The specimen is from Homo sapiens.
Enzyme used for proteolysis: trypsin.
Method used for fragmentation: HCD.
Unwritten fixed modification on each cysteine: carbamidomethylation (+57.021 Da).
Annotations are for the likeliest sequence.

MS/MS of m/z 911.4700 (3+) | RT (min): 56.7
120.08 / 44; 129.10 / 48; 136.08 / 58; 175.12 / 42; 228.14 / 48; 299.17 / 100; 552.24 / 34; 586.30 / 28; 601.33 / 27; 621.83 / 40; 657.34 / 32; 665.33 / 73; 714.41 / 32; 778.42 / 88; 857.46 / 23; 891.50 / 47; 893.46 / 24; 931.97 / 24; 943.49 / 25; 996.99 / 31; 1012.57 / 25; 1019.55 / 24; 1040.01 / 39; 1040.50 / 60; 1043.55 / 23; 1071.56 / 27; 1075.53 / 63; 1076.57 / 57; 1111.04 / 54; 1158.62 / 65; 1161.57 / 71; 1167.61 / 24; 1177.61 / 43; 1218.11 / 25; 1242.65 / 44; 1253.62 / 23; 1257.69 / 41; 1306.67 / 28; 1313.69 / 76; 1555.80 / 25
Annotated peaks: y1 = 175.12; y4 = 552.24; y5 = 665.33; y6 = 778.42; y7 = 891.50; y8 = 1019.55; y9 = 1076.57; y10 = 1177.61; y11 = 1306.67; b8 = 943.49; b10²⁺ = 586.30; b11 = 1242.65; b11²⁺ = 621.83; b12 = 1313.69; b12²⁺ = 657.34; b14 = 1555.80; y5-CH4SO = 601.33; y6-CH4SO = 714.41; y19-NH3²⁺ = 1043.55; internal-GQL = 299.17; immonium Y = 136.08
Proposed sequence: LYDTHITVLDAALETGQLIIM(ox)ETR
Match confidence: 90%
Elemental formula: C120H198N30O40S
Calculated monoisotopic mass: 2731.4102 Da
Matched intensity: 56%
Bonds covered: 13 of 23
Protein match: Ubiquitin carboxyl-terminal hydrolase 11 (USP11, P51784)
Taxon: Homo sapiens
Measured neutral mass: 2731.388 Da
Order taken from the database: L1-V8, L9-D10, M21-T23